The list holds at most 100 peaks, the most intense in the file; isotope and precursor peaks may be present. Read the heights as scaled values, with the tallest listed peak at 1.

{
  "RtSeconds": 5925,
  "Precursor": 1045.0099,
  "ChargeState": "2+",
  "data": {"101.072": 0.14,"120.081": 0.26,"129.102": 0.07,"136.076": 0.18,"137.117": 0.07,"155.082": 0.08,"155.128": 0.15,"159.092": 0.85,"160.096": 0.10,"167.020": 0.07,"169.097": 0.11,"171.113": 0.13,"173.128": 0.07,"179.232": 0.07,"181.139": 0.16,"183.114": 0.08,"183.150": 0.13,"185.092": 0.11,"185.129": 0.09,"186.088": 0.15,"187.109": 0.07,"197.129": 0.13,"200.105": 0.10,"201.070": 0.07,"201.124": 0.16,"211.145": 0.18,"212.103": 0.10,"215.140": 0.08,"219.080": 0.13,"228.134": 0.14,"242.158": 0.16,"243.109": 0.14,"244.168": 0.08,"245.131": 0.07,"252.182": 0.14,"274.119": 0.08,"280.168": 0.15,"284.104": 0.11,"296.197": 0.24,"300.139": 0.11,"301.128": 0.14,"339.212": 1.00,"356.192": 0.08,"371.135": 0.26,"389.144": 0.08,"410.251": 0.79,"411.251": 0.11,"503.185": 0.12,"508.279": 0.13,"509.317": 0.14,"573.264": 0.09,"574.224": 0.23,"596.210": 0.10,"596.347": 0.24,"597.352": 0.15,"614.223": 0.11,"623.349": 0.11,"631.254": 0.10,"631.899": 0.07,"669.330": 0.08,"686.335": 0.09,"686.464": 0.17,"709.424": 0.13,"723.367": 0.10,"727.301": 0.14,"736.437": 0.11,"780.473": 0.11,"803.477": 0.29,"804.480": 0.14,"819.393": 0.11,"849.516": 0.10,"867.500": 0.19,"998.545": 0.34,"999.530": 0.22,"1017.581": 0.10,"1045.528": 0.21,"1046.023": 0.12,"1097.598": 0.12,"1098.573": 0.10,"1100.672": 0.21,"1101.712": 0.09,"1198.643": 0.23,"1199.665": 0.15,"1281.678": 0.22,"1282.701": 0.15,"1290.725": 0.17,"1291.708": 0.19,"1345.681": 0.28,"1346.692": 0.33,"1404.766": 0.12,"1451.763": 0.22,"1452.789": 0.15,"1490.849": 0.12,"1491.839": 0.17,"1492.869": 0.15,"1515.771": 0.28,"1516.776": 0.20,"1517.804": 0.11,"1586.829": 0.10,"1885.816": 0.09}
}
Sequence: DSWNAGIM(+15.99)TVMSALSVAPSK(+8.01) (confident, 99%)
PTMs: oxidation on M8 and a heavy SILAC label on K20; Elemental formula: C83[13C]6H145N21[15N]2O30S2; Calculated monoisotopic mass: 2088.0111 Da; Error: -2.8 ppm; Explained intensity: 45%; Bond coverage: 17 of 19; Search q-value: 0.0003; Measured neutral mass: 2088.005 Da; Order taken from the database: D1-W3
Assignments:
y1	155.128
y2	242.158
y3	339.212
y4	410.251
y5	509.317
y6	596.347
y7	709.424
y8	780.473
y9	867.500
y10	998.545
y11	1097.598
y12	1198.643
y13	1345.681
y15	1515.771
y16	1586.829
b3	389.144
b4	503.185
b5	574.224
b6	631.254
y1-H2O	137.117
b3-H2O	371.135
b6-NH3	614.223
b7-NH3	727.301
int NAG	243.109
int NAGI	356.192
imm. W	159.092
imm. W iso1	160.096
y4 iso1	411.251
y6 iso1	597.352
y13 iso1	1346.692
y15 iso1	1516.776

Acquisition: Taxonomy: Homo sapiens. Conditions of this sample: strain: SNU-1; material: cells; health: stomach cancer; fraction: fraction 7. The protein sample was treated with trypsin for digestion. The peptide ions were fragmented by HCD; the mass spectrometer was Q Exactive.